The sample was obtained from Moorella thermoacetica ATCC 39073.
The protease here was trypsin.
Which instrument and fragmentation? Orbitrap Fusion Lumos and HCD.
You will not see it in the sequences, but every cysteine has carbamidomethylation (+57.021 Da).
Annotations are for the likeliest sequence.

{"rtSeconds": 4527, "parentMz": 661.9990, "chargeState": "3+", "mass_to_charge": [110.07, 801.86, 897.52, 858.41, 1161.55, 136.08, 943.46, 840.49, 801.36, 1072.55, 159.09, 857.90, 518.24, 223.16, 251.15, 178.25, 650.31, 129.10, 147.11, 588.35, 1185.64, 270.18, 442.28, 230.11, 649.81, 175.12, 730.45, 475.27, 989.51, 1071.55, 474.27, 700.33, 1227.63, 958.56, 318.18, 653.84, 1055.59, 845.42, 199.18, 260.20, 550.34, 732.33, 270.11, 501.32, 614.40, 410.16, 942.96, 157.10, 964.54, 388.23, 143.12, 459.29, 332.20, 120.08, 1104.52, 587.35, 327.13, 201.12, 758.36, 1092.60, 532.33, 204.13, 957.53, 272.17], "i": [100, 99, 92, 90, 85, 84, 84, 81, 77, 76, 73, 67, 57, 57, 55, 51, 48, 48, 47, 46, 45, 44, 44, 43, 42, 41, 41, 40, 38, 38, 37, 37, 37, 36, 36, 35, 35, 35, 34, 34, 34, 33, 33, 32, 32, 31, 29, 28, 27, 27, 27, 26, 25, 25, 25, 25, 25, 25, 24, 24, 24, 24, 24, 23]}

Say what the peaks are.
110.07 [Imm-H] | 129.10 [a(2)] | 147.11 [y(1)] | 157.10 [b(2)] | 159.09 [Imm-W] | 260.20 [y(2)] | 270.18 [b(3)] | 459.29 [y(4)] | 649.81 [y(12)^2] | 650.31 [y(12)^2 M+1] | 700.33 [y(13)^2] | 801.36 [y(15)^2] | 801.86 [y(15)^2 M+1] | 857.90 [y(16)^2] | 858.41 [y(16)^2 M+1] | 942.96 [y(18)^2] | 989.51 [y(9)] | 1104.52 [y(10)] | 1161.55 [y(11)]

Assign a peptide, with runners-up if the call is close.
VGIISDTHGDGSAWEQALK (prob. 0.99)

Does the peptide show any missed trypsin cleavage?
None present.

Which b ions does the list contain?
b2 and b3.